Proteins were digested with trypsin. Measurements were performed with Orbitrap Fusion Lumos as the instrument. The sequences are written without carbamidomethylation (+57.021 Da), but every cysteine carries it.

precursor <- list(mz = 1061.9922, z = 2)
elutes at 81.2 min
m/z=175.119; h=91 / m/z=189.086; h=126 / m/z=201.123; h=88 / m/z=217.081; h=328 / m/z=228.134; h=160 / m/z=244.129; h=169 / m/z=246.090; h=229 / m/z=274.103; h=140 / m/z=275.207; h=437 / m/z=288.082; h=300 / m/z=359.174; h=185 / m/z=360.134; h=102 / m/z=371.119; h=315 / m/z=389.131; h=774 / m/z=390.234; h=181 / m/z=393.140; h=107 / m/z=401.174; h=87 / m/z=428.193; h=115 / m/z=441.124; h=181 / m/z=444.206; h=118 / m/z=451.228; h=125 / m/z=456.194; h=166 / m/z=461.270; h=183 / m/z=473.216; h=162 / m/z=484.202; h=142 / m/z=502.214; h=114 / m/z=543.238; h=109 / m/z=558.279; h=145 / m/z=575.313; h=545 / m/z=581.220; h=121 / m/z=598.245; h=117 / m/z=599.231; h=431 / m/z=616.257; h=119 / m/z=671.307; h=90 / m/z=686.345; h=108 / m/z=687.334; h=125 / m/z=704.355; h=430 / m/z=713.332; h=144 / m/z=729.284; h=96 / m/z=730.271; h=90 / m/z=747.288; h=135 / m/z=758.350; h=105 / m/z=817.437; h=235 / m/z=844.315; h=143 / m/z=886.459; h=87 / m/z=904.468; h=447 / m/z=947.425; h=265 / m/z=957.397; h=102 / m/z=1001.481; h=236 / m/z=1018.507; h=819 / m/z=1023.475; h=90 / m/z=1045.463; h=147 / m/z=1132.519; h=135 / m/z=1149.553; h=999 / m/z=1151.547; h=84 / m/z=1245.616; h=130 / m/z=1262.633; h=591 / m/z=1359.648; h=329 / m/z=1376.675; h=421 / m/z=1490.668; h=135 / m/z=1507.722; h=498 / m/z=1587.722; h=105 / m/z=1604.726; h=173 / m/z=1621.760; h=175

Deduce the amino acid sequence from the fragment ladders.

The precursor appears at m/z 1061.9922 with charge 2+; its neutral mass is 2121.970 Da.

The y series goes from the C-terminus, and its starting value is water plus a proton (19.018):
y2 275.207: +256.189 = a gap consistent with K + K
y3 390.234: +115.027 = D
y4 461.270: +71.036 = A
y5 575.313: +114.043 = N
y6 704.355: +129.042 = E
y7 817.437: +113.082 = L/I
y8 904.468: +87.031 = S
y9 1018.507: +114.039 = N
y10 1149.553: +131.046 = M
y11 1262.633: +113.080 = L/I
y12 1376.675: +114.042 = N
y13 1507.722: +131.047 = M
y14 1621.760: +114.038 = N
Final y -> MH+: 501.22 = an unassigned stretch

b series from the N-terminal end, starting value H+ (1.007):
b2 217.081: +216.074 = a gap consistent with D + T, or E + S
b3 274.103: +57.022 = G
b4 389.131: +115.028 = D
b5 502.214: +113.083 = L/I
b6 616.257: +114.043 = N
b7 747.288: +131.031 = M

The steps fix <216.074>GDLNMNLMNSLENAD<256.189>, where a mass stands for residues that they leave open. I and L are not distinguished.

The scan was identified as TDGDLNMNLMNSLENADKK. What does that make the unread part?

216.074: TD, 216.075 by calculation
256.189: KK, 256.190 by calculation
Calculated mass 2121.967 Da; observed 2121.970 Da.

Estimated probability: 0.99
Peaks accounted for: 189.086 -> a2 | 201.123 -> internal SL | 217.081 -> b2 | 228.134 -> internal LN | 244.129 -> internal DK | 246.090 -> internal NM | 274.103 -> b3 | 275.207 -> y2 | 288.082 -> internal DGD | 359.174 -> internal LNM | 360.134 -> internal NMN | 371.119 -> b4-H2O | 389.131 -> b4 | 390.234 -> y3 | 444.206 -> internal NSLE | 461.270 -> y4 | 473.216 -> internal LNMN | 484.202 -> b5-H2O | 502.214 -> b5 | 575.313 -> y5 | 598.245 -> b6-H2O | 599.231 -> b6-NH3 | 616.257 -> b6 | 686.345 -> y6-H2O | 687.334 -> y6-NH3 | 704.355 -> y6 | 729.284 -> b7-H2O | 730.271 -> b7-NH3 | 747.288 -> b7 | 817.437 -> y7 | 844.315 -> b8-NH3 | 886.459 -> y8-H2O | 904.468 -> y8 | 957.397 -> b9-NH3 | 1001.481 -> y9-NH3 | 1018.507 -> y9 | 1132.519 -> y10-NH3 | 1149.553 -> y10 | 1245.616 -> y11-NH3 | 1262.633 -> y11 | 1359.648 -> y12-NH3 | 1376.675 -> y12 | 1507.722 -> y13 | 1604.726 -> y14-NH3 | 1621.760 -> y14